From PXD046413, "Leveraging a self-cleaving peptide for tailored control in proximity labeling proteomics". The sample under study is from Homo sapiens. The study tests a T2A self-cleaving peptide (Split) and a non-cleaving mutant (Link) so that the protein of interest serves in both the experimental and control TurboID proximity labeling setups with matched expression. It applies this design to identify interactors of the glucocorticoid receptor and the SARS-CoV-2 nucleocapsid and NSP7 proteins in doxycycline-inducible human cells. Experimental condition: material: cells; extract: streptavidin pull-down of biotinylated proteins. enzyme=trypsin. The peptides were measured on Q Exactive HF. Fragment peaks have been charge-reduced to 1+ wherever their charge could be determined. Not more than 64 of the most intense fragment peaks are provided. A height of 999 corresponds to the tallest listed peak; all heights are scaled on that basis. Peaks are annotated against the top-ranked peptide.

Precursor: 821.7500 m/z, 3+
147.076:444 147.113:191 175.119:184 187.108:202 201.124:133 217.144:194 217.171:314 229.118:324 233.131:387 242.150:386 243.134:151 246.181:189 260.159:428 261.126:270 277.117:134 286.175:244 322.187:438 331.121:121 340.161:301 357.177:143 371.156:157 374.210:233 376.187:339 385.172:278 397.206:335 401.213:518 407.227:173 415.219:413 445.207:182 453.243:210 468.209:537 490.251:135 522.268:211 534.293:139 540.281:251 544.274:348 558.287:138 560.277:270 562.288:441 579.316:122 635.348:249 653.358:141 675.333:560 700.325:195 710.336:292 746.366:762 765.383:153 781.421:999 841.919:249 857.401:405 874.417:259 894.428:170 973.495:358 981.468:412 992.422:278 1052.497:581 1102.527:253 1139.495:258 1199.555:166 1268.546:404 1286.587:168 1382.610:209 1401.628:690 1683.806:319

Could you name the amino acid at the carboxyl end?
Lysine [K].

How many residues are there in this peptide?
23 residues in total.

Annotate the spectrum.
m/z 147.113: y1 +K
m/z 246.181: y2 +V
m/z 490.251: y4 +ED
m/z 675.333: y6 +GQ
m/z 746.366: y7 +A
m/z 874.417: y8 +Q
m/z 973.495: y9 +V
m/z 1102.527: y10 +E
m/z 841.919: y16^2
m/z 340.161: b3 +TTH
m/z 453.243: b4 +L
m/z 540.281: b5 +S
m/z 653.358: b6 +I
m/z 781.421: b7 +Q
m/z 857.401: y8-NH3
m/z 522.268: b5-H2O
m/z 635.348: b6-H2O
m/z 558.287: b11-H2O^2
m/z 357.177: internal EVQ
m/z 371.156: internal PSAD
m/z 468.209: internal PPSAD

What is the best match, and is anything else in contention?
1) TTHLSIQPPSADLEVQAGQEDVK: 99%

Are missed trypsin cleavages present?
None.

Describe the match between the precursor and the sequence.
Against the calculated m/z of 821.7502, the error is -0.3 ppm.

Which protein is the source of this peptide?
Protein AHNAK2 (AHNAK2, Q8IVF2), residues 4343 to 4365.